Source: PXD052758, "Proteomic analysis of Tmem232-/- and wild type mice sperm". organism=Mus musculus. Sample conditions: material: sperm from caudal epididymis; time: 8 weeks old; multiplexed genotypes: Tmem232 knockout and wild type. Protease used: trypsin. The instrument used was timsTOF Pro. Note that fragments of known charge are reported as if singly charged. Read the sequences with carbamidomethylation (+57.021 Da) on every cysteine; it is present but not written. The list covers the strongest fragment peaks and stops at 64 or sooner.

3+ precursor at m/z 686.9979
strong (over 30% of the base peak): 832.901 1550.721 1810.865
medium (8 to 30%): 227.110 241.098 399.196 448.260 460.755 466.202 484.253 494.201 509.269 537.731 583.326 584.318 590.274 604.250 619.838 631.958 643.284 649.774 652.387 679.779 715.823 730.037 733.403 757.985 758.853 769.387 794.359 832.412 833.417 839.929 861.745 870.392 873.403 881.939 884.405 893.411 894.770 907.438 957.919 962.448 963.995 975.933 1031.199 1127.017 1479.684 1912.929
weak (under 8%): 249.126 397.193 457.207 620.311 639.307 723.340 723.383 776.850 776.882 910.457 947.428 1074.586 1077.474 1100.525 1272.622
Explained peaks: 227.110 -> y4-NH3++, 249.126 -> b2, 399.196 -> y3, 509.269 -> b4, 832.412 -> y14++, 1479.684 -> y12, 1550.721 -> y13, 1810.865 -> y15
ID: FTFIAALEHCRENAHDK
Estimated probability: 0.35
Precursor neutral mass: 2057.972 Da